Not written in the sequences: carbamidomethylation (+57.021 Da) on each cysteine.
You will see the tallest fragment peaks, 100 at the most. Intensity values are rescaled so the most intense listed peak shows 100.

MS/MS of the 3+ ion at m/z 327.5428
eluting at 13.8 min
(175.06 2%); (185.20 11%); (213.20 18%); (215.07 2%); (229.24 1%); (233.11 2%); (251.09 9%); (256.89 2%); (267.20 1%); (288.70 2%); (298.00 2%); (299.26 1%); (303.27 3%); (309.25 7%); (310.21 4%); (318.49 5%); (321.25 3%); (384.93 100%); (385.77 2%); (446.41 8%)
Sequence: VIPAKPVEK (high, 90%)
Modified residues: none; Formula: C46H81N11O12; Calculated mass: 979.6066 Da; Precursor mass error: -0.0 ppm; Neutral mass: 979.607 Da; Stretches of unproven order: V1-I2, P3-K9
Annotation:
185.20 → a2
213.20 → b2
251.09 → y7-H2O(3+)
256.89 → y7(3+)
384.93 → y7(2+)

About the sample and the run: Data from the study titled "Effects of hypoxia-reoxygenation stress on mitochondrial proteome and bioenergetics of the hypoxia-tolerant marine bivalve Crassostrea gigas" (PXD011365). Sample from Magallana gigas. Sample details: material: gill mitochondria; extract: phosphoprotein-enriched mitochondrial proteins. Digestion: trypsin. MS/MS fragmentation: CID. Fragments were measured at unit resolution, so match them within 0.5 m/z.